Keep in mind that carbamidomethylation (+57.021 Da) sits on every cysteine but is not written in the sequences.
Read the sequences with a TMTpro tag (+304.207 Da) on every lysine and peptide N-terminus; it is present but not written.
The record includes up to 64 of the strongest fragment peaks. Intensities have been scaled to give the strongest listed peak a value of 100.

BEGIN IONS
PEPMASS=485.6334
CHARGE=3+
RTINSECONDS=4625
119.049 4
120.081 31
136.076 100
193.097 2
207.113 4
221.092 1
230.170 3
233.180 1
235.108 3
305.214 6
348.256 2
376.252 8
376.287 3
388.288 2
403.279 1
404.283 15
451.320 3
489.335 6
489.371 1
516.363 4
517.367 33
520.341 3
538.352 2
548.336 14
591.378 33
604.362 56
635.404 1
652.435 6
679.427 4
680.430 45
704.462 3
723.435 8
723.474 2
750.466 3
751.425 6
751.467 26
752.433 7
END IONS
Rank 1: ALDFIAS[-18.0106]K (prob. 0.75)
Precursor neutral mass: 1453.878 Da
Labelled peaks:
604.362	b3
591.378	y3
120.081	imm. F
376.252	b1
723.435	a4
751.425	b4
305.214	whole tag
489.335	b2
704.462	y4
520.341	y2
451.320	y1
348.256	a1

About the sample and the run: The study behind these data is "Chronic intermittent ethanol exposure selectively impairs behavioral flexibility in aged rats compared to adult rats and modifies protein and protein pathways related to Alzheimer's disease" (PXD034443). Source species: Rattus norvegicus. Recorded for this sample: material: hippocampus; time: young adult (8 weeks old at start); tmt mix: ethanol gavage and water gavage rats; fraction: 14. The protein sample was treated with trypsin for digestion. These spectra were measured on Q Exactive HF.